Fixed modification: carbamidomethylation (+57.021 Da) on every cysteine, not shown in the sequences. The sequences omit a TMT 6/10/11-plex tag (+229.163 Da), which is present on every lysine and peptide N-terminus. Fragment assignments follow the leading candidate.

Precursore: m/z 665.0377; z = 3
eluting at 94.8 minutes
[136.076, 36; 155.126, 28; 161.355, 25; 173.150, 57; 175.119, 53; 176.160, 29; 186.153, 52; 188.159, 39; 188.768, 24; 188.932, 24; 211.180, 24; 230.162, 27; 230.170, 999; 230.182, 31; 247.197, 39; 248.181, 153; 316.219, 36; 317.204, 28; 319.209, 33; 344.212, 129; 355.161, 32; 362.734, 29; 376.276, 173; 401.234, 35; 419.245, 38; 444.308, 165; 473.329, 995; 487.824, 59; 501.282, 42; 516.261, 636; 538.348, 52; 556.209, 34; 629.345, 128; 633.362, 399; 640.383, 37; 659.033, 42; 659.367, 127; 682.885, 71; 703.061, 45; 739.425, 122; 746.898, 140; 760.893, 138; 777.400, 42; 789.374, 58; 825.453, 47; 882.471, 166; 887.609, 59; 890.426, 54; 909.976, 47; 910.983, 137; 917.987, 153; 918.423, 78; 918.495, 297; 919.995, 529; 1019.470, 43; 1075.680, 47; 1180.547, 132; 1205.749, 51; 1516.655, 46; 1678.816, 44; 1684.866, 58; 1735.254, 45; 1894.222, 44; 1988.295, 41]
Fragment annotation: 376.28 y_1+ +K, 473.33 y_2+ +P, 887.61 y_4+ +GK, 444.31 y_4++, 487.82 y_5++ +S, 1075.68 y_6+ +T, 538.35 y_6++, 682.89 y_8++ +CE, 739.43 y_9++ +I, 825.45 y_11++ +GD, 344.21 b_1+ +N, 401.23 b_2+ +G, 516.26 b_3+ +D, 629.35 b_4+ +I, 789.37 b_5+ +C, 918.42 b_6+ +E, 1019.47 b_7+ +T, 760.89 b_10++ +SGK, 316.22 a_1+, 890.43 a_6+, 659.03 precursor-H2O+++, 659.37 precursor-NH3+++, 230.17 intact tag
Best candidate: NGDICETSGKPK (confidence 99%)
Chemical formula: C76[13C]12H148N19[15N]3O27S
Monoisotopic mass: 1992.0919 Da
Precursor mass error: -0.3 ppm
Intensity explained: 56%
Bonds covered: 10 of 11
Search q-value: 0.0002
From protein: Survival motor neuron protein (SMN1, Q16637)
Location: 56-67
Protein's organism: Homo sapiens
Neutral mass: 1992.091 Da

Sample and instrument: Organism of origin: Homo sapiens. Recorded for this sample: material: lung tissue; clinical group: never-smoker lung adenocarcinoma without EGFR or ALK alteration; extract: tryptic peptides, high-pH reversed-phase fraction, global proteome; fraction: 16. The sample was digested using trypsin. The spectra come from Q Exactive, and fragmentation was by HCD.